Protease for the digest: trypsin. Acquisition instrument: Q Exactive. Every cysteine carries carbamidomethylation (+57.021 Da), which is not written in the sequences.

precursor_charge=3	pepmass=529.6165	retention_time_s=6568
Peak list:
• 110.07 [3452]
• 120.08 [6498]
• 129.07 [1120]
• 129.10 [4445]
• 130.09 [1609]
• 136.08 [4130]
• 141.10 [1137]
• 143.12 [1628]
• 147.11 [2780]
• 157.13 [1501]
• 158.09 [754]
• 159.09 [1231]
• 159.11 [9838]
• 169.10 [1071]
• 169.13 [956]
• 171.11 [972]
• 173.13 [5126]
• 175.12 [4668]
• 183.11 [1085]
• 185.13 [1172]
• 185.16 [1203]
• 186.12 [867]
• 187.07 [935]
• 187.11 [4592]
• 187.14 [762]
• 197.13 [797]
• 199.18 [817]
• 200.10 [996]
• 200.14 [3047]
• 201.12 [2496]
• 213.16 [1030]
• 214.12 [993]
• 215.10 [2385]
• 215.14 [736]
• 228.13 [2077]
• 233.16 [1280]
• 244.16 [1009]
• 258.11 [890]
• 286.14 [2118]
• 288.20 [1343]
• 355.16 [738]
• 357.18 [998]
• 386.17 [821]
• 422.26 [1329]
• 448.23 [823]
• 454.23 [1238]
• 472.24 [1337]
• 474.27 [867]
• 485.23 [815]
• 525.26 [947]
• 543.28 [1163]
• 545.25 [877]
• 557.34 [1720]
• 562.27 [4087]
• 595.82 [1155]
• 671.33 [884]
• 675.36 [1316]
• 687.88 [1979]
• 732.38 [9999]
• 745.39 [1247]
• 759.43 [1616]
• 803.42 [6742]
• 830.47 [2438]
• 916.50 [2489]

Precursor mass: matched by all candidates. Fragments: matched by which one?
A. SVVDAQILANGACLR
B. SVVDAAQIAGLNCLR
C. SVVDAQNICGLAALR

B, which is SVVDAAQIAGLNCLR. In terms of matched b and y ions, the counts are 5 for A, 12 for B and 4 for C.

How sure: 0.99
Peak annotations: [(129.07, "AG internal"), (143.12, "GL-CO internal"), (157.13, "IA-CO internal"), (158.09, "y1-NH3"), (159.11, "a2"), (169.10, "b2-H2O"), (171.11, "GL internal"), (175.12, "y1"), (185.13, "IA internal"), (187.07, "DA internal"), (187.11, "b2"), (200.10, "AQ internal"), (200.14, "LN-CO internal"), (215.10, "VD internal"), (228.13, "LN internal"), (258.11, "DAA internal"), (286.14, "VDA internal"), (288.20, "y2"), (357.18, "VDAA internal"), (386.17, "DAAQ internal"), (448.23, "y3"), (454.23, "b5-H2O"), (472.24, "b5"), (525.26, "b6-H2O"), (543.28, "b6"), (545.25, "y4-NH3"), (562.27, "y4"), (671.33, "b7"), (675.36, "y5"), (732.38, "y6"), (803.42, "y7"), (916.50, "y8")]